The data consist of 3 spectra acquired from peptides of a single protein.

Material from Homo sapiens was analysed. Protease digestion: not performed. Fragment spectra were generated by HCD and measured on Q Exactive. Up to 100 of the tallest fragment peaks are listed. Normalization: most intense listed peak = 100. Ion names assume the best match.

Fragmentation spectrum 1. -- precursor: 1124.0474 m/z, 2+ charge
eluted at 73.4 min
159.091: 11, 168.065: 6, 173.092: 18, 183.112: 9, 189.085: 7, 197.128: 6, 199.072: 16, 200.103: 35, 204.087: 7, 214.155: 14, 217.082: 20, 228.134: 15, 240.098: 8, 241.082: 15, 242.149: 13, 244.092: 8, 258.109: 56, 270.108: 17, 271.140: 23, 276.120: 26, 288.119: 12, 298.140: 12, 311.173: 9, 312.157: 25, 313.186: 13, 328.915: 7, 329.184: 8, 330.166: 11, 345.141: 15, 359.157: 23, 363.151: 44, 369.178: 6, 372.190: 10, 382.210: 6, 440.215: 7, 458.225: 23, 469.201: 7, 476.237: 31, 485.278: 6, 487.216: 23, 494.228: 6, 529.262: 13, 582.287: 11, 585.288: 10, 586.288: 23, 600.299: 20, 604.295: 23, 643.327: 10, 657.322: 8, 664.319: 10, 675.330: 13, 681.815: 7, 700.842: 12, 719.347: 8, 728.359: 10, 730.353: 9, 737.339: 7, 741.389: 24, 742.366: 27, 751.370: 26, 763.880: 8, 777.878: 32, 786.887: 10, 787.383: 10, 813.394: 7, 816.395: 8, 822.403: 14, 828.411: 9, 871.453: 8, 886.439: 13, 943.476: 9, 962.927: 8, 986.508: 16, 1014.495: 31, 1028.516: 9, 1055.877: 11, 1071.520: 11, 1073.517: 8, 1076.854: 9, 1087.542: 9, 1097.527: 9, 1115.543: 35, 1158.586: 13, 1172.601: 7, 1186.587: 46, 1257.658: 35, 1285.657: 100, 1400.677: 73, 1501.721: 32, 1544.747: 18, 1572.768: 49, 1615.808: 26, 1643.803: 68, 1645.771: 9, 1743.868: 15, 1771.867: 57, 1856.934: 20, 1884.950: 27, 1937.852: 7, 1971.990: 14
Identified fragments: 159.09 (Imm-W), 173.09 (internal-TA), 189.09 (internal-DT-CO), 199.07 (internal-DT-H2O), 200.10 (internal-AQ), 214.16 (internal-QI-CO), 217.08 (internal-DT), 228.13 (b2), 242.15 (internal-QI), 244.09 (internal-NE), 258.11 (y2-H2O), 270.11 (internal-DTA-H2O), 271.14 (internal-AAQ), 276.12 (y2), 288.12 (internal-DTA), 312.16 (internal-ISE-H2O), 313.19 (internal-AQI), 329.18 (a3), 330.17 (internal-ISE), 345.14 (y3-H2O), 359.16 (internal-DTAA), 363.15 (y3), 372.19 (internal-TAAQ), 458.23 (y4-H2O), 476.24 (y4), 585.29 (b5), 586.29 (y5-H2O), 604.30 (y5), 643.33 (b11^2+), 657.32 (y6-H2O), 675.33 (y6), 700.84 (b12^2+), 728.36 (y7-H2O), 741.39 (b6), 742.37 (b13-H2O^2+), 751.37 (b13^2+), 777.88 (b14-H2O^2+), 786.89 (b14^2+), 787.38 (b14^2+ isotope), 813.39 (b15-H2O^2+), 822.40 (b15^2+), 828.41 (b7), 886.44 (b16^2+), 986.51 (b18^2+), 1014.50 (b8), 1097.53 (b9-H2O), 1115.54 (b9), 1158.59 (a10), 1186.59 (b10), 1257.66 (a11), 1285.66 (b11), 1400.68 (b12), 1501.72 (b13), 1572.77 (b14), 1615.81 (a15), 1643.80 (b15), 1645.77 (y15-NH3), 1743.87 (a16), 1771.87 (b16), 1884.95 (b17), 1971.99 (b18)
Proposed peptides:
- LNEDLRSWTAVDTAAQISEQ 99%

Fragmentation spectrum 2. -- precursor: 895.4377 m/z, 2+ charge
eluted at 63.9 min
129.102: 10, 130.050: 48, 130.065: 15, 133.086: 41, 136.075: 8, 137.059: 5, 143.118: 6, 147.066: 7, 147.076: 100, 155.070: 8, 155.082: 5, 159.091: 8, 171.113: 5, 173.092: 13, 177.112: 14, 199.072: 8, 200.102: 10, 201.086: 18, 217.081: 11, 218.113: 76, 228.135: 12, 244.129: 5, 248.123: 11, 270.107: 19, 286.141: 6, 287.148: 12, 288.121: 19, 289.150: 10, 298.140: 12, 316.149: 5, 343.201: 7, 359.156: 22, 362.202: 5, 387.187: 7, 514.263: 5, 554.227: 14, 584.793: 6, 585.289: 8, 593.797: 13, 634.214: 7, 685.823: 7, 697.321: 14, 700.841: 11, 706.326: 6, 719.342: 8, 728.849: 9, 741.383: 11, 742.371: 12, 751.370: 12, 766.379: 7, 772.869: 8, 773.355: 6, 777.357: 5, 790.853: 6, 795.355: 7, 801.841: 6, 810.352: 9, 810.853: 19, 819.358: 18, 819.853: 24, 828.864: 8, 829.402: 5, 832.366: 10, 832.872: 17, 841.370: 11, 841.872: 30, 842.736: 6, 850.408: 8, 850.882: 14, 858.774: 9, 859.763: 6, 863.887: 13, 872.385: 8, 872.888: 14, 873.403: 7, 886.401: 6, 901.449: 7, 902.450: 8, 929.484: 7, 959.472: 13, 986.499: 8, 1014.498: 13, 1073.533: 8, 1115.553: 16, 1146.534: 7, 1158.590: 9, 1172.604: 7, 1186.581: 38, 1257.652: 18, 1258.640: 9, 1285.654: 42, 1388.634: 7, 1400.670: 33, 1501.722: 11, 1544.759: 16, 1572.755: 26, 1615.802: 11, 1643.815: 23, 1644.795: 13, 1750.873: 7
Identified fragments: 130.05 (y1-NH3), 143.12 (internal-AV-CO), 147.08 (y1), 155.08 (internal-TA-H2O), 159.09 (Imm-W), 171.11 (internal-AV), 173.09 (internal-TA), 199.07 (internal-DT-H2O), 200.10 (y2-H2O), 201.09 (y2-NH3), 217.08 (internal-DT), 218.11 (y2), 228.14 (b2), 244.13 (internal-TAA), 270.11 (internal-DTA-H2O), 286.14 (internal-AVD), 288.12 (internal-DTA), 289.15 (y3), 298.14 (internal-VDT-H2O), 316.15 (internal-VDT), 359.16 (internal-DTAA), 387.19 (internal-TAVD), 514.26 (internal-EDLR), 584.79 (b10-H2O^2+), 585.29 (b5), 593.80 (b10^2+), 700.84 (b12^2+), 741.38 (b6), 742.37 (b13-H2O^2+), 751.37 (b13^2+), 772.87 (y14-H2O^2+), 773.36 (y14-NH3^2+), 986.50 (a8), 1014.50 (b8), 1115.55 (b9), 1158.59 (a10), 1186.58 (b10), 1257.65 (a11), 1285.65 (b11), 1400.67 (b12), 1501.72 (b13), 1544.76 (y14-H2O), 1572.76 (b14), 1615.80 (a15), 1643.82 (b15)
Proposed peptides:
- LNEDLRSWTAVDTAAQ 99%

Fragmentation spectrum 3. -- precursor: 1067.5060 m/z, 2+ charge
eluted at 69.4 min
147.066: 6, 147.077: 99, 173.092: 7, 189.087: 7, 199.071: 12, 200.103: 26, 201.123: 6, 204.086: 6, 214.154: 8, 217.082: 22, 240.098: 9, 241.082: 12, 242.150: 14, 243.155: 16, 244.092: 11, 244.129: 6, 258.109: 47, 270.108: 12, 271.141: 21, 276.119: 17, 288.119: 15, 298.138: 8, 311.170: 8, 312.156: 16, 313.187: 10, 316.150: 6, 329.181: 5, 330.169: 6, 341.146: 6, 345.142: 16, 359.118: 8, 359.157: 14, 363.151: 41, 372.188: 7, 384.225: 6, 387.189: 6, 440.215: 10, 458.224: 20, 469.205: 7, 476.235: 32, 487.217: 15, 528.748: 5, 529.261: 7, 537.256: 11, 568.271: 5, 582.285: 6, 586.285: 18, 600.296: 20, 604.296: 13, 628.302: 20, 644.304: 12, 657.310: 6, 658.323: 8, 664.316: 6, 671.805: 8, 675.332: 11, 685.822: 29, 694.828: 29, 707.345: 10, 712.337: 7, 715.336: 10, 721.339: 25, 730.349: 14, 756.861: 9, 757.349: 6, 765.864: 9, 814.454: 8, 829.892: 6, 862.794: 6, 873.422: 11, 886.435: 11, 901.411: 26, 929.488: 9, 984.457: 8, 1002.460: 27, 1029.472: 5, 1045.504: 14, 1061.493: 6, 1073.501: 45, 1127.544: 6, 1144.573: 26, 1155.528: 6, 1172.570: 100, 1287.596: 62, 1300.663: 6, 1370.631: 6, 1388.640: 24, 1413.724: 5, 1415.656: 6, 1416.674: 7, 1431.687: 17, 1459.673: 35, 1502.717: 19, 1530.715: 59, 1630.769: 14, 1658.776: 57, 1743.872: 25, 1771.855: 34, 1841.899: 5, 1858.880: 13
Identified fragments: 147.08 (y1), 173.09 (internal-TA), 189.09 (internal-DT-CO), 199.07 (internal-DT-H2O), 200.10 (internal-AQ), 201.12 (internal-IS), 214.15 (internal-QI-CO), 217.08 (internal-DT), 242.15 (internal-QI), 244.09 (b2), 244.13 (internal-TAA), 258.11 (y2-H2O), 270.11 (internal-DTA-H2O), 271.14 (internal-AAQ), 276.12 (y2), 288.12 (internal-DTA), 298.14 (internal-VDT-H2O), 311.17 (internal-QIS-H2O), 313.19 (internal-AQI), 316.15 (internal-VDT), 329.18 (internal-QIS), 345.14 (y3-H2O), 359.12 (b3), 359.16 (internal-DTAA), 363.15 (y3), 372.19 (internal-TAAQ), 384.23 (internal-AAQI), 387.19 (internal-TAVD), 458.22 (y4-H2O), 476.24 (y4), 528.75 (b9-NH3^2+), 537.26 (b9^2+), 586.29 (y5-H2O), 604.30 (y5), 628.30 (b5), 644.30 (b11^2+), 657.31 (y6-H2O), 675.33 (y6), 685.82 (b12-H2O^2+), 694.83 (b12^2+), 715.34 (b6), 721.34 (b13-H2O^2+), 730.35 (b13^2+), 756.86 (b14-H2O^2+), 757.35 (b14-NH3^2+), 765.86 (b14^2+), 829.89 (b15^2+), 873.42 (a7), 886.44 (b16^2+), 901.41 (b7), 984.46 (b8-H2O), 1002.46 (b8), 1045.50 (a9), 1073.50 (b9), 1144.57 (a10), 1155.53 (b10-NH3), 1172.57 (b10), 1287.60 (b11), 1370.63 (b12-H2O), 1388.64 (b12), 1431.69 (a13), 1459.67 (b13), 1502.72 (a14), 1530.72 (b14), 1658.78 (b15), 1743.87 (a16), 1771.86 (b16), 1858.88 (b17)
Proposed peptides:
- NEDLRSWTAVDTAAQISEQ 99%

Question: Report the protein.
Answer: HLA class I histocompatibility antigen, alpha chain E (HLA-E, P13747).

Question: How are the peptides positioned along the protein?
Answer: LNEDLRSWTAVDTAAQ (147-162), LNEDLRSWTAVDTAAQISEQ (147-166), NEDLRSWTAVDTAAQISEQ (148-166).

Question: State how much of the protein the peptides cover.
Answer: 20 of 358 residues (6%).